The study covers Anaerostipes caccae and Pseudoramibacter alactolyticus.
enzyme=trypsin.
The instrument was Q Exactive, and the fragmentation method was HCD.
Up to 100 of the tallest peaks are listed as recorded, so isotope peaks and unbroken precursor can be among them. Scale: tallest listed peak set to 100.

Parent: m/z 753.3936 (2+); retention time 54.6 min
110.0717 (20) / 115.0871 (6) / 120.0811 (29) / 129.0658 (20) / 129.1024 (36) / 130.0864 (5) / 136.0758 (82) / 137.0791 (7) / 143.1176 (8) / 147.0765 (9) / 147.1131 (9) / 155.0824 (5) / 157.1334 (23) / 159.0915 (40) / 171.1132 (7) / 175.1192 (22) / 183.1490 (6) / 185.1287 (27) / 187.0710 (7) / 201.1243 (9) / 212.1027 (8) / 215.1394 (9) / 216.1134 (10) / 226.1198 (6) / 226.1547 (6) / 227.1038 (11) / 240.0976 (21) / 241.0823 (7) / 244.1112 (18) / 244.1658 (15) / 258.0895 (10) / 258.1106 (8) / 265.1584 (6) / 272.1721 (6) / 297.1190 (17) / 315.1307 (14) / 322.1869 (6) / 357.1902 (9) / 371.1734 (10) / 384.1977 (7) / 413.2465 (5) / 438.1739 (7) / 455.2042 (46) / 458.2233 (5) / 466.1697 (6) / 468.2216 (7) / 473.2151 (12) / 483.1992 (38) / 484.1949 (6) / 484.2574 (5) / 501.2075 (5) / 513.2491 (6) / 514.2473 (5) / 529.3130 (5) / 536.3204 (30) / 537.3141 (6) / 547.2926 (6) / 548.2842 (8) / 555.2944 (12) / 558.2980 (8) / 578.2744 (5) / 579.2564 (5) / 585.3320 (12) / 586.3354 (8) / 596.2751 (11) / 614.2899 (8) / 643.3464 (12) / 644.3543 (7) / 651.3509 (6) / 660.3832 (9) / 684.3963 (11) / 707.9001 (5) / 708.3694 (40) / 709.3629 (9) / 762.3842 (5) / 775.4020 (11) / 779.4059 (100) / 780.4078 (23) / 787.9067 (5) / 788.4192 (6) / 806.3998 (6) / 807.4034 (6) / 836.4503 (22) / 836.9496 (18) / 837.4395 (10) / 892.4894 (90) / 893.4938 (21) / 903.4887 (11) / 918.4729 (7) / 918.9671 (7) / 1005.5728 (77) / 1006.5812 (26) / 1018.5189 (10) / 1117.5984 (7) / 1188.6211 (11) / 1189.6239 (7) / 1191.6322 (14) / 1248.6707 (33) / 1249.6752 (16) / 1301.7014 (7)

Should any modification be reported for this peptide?
Nope.

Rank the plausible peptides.
EQGWLIAGDTLFR - 0.99

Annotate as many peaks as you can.
imm F = 120.0811 | internal-AG = 129.0658 | internal-IA-CO = 157.1334 | imm W = 159.0915 | y1 = 175.1192 | internal-IA = 185.1287 | internal-TL = 215.1394 | b2-H2O = 240.0976 | b2-NH3 = 241.0823 | b2 = 258.1106 | b3-H2O = 297.1190 | b3 = 315.1307 | y2 = 322.1869 | internal-GWL = 357.1902 | a4 = 473.2151 | b4-H2O = 483.1992 | b4 = 501.2075 | y4 = 536.3204 | b5-H2O = 596.2751 | b5 = 614.2899 | y5 = 651.3509 | y6 = 708.3694 | b6-H2O = 709.3629 | y7-NH3 = 762.3842 | y7 = 779.4059 | y7+i = 780.4078 | y8 = 892.4894 | y8+i = 893.4938 | y9 = 1005.5728 | y9+i = 1006.5812 | y11 = 1248.6707 | y11+i = 1249.6752